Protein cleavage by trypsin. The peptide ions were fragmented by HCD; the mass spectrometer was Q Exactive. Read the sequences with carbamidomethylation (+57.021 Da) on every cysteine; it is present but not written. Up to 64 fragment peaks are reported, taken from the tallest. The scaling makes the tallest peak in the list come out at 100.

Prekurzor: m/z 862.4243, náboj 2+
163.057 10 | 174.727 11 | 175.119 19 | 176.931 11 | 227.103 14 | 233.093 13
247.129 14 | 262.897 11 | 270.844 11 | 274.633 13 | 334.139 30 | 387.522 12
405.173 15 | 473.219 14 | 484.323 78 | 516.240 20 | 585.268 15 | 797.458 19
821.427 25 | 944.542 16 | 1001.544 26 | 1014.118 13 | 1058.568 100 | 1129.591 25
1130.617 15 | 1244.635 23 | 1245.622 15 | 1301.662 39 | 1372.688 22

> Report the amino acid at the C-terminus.
Arginine, symbol R.

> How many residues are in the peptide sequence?
Length: 17 residues.

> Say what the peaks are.
175.119  y1 +R
484.323  y4 +PLV
797.458  y7 +NAQ
1001.544  y9 +GF
1058.568  y10 +G
1129.591  y11 +A
1244.635  y12 +N(+0.98)
1301.662  y13 +G
1372.688  y14 +A
233.093  b2-H2O
334.139  b3-H2O
405.173  b4-H2O

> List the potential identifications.
YSTAGN(+0.98)AGGFNAQPLVR (confidence 98%)

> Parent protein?
Amidophosphoribosyltransferase (purF, O67236), residues 74 to 90.

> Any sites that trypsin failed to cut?
No site was missed.